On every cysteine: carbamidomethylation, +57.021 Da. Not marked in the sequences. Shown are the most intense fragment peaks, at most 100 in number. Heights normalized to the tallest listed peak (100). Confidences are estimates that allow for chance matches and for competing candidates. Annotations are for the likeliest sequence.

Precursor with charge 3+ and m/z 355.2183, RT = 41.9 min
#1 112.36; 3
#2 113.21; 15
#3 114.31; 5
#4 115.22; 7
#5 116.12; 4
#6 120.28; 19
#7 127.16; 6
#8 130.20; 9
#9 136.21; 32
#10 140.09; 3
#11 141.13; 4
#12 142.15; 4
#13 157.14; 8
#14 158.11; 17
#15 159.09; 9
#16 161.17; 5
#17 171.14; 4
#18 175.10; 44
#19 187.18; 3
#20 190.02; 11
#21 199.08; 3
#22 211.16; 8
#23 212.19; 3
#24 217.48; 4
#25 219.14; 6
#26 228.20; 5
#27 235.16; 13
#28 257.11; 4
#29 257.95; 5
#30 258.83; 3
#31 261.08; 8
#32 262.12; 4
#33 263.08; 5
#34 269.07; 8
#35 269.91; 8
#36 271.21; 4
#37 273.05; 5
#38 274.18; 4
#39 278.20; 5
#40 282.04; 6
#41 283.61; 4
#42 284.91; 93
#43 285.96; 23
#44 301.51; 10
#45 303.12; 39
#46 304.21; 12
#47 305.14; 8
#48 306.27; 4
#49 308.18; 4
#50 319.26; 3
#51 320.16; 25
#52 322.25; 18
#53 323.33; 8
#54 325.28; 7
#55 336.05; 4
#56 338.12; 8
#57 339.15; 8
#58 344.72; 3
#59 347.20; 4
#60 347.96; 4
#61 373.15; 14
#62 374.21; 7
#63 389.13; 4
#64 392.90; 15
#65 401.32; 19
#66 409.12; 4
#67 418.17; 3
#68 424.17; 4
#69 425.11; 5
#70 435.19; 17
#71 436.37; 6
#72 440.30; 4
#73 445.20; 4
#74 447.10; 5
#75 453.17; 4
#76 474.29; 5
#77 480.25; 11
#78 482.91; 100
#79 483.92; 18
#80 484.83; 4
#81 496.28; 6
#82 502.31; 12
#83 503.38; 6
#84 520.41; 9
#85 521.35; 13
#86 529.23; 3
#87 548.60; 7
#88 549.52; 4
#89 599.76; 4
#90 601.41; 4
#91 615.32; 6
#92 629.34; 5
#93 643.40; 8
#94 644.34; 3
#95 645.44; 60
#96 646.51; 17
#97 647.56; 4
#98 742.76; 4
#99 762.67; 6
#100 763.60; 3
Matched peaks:
175.10 → y1+
322.25 → y2+
435.19 → y3+
645.44 → y5+
482.91 → y7++
263.08 → b2+
629.34 → b5+
157.14 → y1-H2O+
158.11 → y1-NH3+
235.16 → a2+
401.32 → y6++ or b3-H2O+
120.28 → immonium F
136.21 → immonium Y
436.37 → y3+ M+1
646.51 → y5+ M+1
Call: VYRPIIFR
Match confidence: 0.99
Modifications: none
Precursor error: -0.7 ppm
Matched intensity: 36%
Cleavages seen: 6 of 7
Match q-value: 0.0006
Precursor neutral mass: 1062.633 Da
Order not fixed by the main ion series: P4-I5

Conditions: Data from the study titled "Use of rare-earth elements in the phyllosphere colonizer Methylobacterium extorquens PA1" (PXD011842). The sample originates from Methylorubrum extorquens PA1. Conditions of this sample: strain: PA1; material: bacterial cells. Digestion of the proteins employed trypsin. MS instrument: Orbitrap Fusion | fragmentation: HCD. Expect fragment mass errors of up to 0.5 m/z.